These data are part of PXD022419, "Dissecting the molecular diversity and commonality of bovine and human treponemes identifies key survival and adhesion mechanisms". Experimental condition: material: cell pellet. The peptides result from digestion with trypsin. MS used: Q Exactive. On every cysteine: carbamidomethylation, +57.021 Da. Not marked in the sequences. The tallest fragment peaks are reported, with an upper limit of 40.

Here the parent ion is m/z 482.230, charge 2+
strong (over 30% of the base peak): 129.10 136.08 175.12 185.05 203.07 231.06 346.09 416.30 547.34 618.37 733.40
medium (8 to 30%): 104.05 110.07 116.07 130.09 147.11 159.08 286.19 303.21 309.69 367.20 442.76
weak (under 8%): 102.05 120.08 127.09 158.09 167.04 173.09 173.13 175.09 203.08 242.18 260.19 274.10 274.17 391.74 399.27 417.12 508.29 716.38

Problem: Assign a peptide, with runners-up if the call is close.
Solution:
1) DDDAMLKR, 99%

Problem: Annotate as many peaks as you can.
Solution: Imm-M = 104.05; y1-17 = 158.09; internal AM-28 = 175.09; y1 = 175.12; a2 = 203.07; internal AM = 203.08; b2 = 231.06; internal LK = 242.18; y4^2 = 274.17; y2-17 = 286.19; y2 = 303.21; y5^2 = 309.69; b3 = 346.09; y6^2 = 367.20; y3-17 = 399.27; y3 = 416.30; b4 = 417.12; y4 = 547.34; y5 = 618.37; y6-17 = 716.38; y6 = 733.40

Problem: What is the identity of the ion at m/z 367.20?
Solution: For m/z 367.20, the assignment is y6^2: the last 6 residues (DAMLKR), charge 2+.